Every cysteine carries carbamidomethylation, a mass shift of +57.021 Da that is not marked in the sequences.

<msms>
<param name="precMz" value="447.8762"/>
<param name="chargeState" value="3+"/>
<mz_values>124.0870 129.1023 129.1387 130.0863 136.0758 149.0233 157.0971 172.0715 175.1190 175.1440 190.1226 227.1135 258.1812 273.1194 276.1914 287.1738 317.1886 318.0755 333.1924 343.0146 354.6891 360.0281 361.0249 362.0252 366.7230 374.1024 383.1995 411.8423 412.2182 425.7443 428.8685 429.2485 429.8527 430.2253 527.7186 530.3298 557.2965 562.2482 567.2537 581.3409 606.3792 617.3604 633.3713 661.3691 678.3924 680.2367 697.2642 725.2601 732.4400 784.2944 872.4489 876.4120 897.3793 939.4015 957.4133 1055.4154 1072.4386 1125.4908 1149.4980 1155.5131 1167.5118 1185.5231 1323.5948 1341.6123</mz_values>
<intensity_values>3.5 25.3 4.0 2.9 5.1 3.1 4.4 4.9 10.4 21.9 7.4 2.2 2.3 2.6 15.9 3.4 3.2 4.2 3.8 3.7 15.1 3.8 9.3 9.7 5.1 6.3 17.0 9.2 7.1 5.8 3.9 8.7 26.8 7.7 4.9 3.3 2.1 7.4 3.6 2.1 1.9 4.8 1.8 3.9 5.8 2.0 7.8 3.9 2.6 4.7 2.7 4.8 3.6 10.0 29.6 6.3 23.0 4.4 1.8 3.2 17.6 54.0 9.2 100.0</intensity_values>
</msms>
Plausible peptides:
1. GVIDMGNSLIER, carrying a calcium ion in place of two protons (+37.947 Da) at an undetermined site 0.25
Observed mass: 1340.607 Da
Fragment matches: 129.10 a2, 157.10 b2, 175.12 y1, 428.87 y11+++, 527.72 y9-H2O++, 530.33 y4, 617.36 y5, 697.26 a7, 725.26 b7, 1055.42 y9-NH3, 1072.44 y9, 1149.50 b11-H2O, 1167.51 b11, 1185.52 y10, 1341.61 precursor

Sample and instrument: The sample was prepared from Homo sapiens. The sample: strain: Jurkat T cells with Raji B cells; material: cell lysate; extract: Strep-Tactin affinity purification of PD-1 complexes. The enzyme used for digestion was trypsin. Acquisition was done on Orbitrap Fusion Lumos. Processing: isotope clusters collapsed and converted to charge 1; other peaks left as measured.